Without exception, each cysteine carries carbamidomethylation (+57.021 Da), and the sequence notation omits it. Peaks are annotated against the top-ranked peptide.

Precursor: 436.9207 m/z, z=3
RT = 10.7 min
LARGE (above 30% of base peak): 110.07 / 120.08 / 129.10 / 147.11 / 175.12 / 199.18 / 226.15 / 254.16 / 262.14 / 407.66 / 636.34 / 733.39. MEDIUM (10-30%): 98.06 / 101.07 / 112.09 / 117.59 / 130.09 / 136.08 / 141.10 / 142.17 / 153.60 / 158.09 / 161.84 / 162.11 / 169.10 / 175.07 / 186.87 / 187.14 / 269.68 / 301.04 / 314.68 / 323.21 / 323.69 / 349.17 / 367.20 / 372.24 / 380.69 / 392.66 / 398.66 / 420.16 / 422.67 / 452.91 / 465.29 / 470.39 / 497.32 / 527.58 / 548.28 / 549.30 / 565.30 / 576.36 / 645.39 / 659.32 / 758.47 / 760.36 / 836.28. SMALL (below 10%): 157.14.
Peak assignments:
mz,ion
175.12,y(1) +R
565.30,y(4) +QVY
636.34,y(5) +A
733.39,y(6) +P
367.20,y(6)^2+
254.16,b(2) +RP
576.36,b(5) +PPK
158.09,y(1)-NH3
548.28,y(4)-NH3
323.21,PPK internal
101.07,Q immonium
112.09,R-NH3 immonium
136.08,Y immonium
Matches:
* RPPPKPAQVYR, probability 99%
Formula: C60H97N19O14
Theoretical neutral mass: 1307.7462 Da
Precursor mass error: -4.6 ppm
Intensity explained: 25%
Cleavages seen: 5 of 10
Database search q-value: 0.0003
Protein match: CBS domain-containing protein (NITMOv2_1028, A0A0K2G9D0)
Location: 780-790
Residues whose order the peaks leave open: R1-P2, P3-K5, Q8-Y10

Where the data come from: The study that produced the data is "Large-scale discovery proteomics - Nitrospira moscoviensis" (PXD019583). Derived from Nitrospira moscoviensis. Soluble proteins: bead/sonication lysis, TCA precipitation, urea, DTT/IAM, trypsin, high pH RP fractionation (8 fractions). Membranes: French press, ultracentrifugation, DDM solubilisation, LysC/trypsin/chymotrypsin digests, Oasis HLB. Nano-LC DDA on Q Exactive Plus, duplicate injections. Conditions of this sample: run type: fraction series; strain: M-1; genome: NZ_CP011801.1; material: cells; medium: NOB mineral salts medium with nitrite; setting: membrane bioreactor, steady state; extract: soluble protein fraction, high pH reversed-phase fractionated; fraction: high pH fraction 4. Proteolysis: trypsin.